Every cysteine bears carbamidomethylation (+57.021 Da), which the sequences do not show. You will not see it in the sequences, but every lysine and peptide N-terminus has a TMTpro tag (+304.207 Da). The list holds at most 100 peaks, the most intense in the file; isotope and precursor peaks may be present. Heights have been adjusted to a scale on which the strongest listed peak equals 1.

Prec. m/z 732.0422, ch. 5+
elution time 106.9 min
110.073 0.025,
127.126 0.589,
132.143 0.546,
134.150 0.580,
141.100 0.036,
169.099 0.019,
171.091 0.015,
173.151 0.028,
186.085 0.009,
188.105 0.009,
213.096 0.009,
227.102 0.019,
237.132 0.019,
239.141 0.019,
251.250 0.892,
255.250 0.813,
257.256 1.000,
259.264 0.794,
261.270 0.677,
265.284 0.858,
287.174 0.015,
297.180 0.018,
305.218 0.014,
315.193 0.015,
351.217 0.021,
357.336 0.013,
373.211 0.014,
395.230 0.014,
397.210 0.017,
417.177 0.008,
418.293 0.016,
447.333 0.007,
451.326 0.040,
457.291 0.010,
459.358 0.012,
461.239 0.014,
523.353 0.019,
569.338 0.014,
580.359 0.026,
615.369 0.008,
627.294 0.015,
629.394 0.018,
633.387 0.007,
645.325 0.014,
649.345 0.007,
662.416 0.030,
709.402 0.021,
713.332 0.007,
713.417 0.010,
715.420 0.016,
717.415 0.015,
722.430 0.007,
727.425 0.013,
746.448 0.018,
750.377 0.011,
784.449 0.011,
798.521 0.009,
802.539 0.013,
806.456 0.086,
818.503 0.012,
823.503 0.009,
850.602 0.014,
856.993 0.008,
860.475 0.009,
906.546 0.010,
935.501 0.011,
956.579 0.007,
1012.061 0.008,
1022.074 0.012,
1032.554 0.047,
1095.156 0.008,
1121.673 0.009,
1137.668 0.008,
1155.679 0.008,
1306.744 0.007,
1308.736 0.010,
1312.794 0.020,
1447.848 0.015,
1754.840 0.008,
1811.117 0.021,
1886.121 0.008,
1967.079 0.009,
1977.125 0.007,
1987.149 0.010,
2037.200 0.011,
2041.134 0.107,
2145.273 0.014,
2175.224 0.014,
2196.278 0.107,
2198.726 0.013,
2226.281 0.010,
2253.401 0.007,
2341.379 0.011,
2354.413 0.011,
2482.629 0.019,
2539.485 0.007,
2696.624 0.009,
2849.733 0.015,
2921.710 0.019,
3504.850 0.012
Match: LKPAMDKDGKPLLPEPEEK
Est. probability: 0.90
Modifications: only the fixed ones
Chemical formula: C135[13C]35H284N28[15N]10O45S
Error: +1.2 ppm
Residues whose order the peaks leave open: P3-D8, G9-L13
Peak labels: reporter 127.126, reporter 132.143, reporter 134.150, b1+ 418.293, y1+ 451.326, y2+ 580.359, y3+ 709.402, y4+ 806.456, b2+ 850.602, b8++ 906.546, y5+ 935.501, y6+ 1032.554, b13++ 1312.794

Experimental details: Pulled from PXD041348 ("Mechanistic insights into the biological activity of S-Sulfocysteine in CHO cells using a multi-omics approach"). The sample originates from Cricetulus griseus. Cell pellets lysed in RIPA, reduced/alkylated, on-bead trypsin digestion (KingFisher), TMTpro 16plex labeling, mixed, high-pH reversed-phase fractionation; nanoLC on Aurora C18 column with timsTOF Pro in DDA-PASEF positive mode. The digestion used trypsin. Note that the instrument was timsTOF Pro.